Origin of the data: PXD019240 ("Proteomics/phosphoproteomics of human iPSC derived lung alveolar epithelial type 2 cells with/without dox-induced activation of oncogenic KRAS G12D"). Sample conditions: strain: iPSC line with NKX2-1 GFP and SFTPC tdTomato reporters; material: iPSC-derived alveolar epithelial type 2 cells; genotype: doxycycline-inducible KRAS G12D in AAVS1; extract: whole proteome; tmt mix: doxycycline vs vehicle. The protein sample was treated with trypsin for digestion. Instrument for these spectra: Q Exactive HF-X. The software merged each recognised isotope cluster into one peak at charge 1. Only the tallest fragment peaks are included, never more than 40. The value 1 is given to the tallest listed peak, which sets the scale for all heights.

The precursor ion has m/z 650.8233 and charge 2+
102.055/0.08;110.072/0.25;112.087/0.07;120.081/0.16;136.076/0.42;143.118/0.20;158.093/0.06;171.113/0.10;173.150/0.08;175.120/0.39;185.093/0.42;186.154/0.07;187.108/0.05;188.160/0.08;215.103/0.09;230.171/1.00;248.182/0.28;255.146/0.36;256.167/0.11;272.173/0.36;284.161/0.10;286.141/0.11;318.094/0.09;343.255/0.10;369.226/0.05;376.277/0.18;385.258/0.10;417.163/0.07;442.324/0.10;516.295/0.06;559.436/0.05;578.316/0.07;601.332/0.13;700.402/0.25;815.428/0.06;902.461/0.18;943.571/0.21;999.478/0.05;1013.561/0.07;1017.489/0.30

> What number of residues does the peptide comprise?
12 residues long.

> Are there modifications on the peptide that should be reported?
Yes. Modification list: acetylation on the N-terminus.

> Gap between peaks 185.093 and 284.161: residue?
The observed gap, 99.068, agrees with the residue mass of valine (V), 99.068.

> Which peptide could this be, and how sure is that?
[+42.0106]-AAVDSDVESLPR
ID confidence: 99%

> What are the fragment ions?
ion	m/z
Imm-E	102.06
Imm-R-NH3	112.09
AV-CO internal	143.12
y(1)-NH3	158.09
AV internal	171.11
y(1)	175.12
b(2)	185.09
VD-CO internal	187.11
VD internal	215.10
y(2)-NH3	255.15
a(3)	256.17
y(2)	272.17
b(3)	284.16
AVD internal	286.14
DSD internal	318.09
y(3)	385.26
VDSD internal	417.16
y(5)	601.33
y(6)	700.40
y(7)	815.43
y(8)	902.46
y(9)-H2O	999.48
y(9)	1017.49

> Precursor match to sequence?
The calculated value is m/z 650.8226, and the resulting error is +1.1 ppm.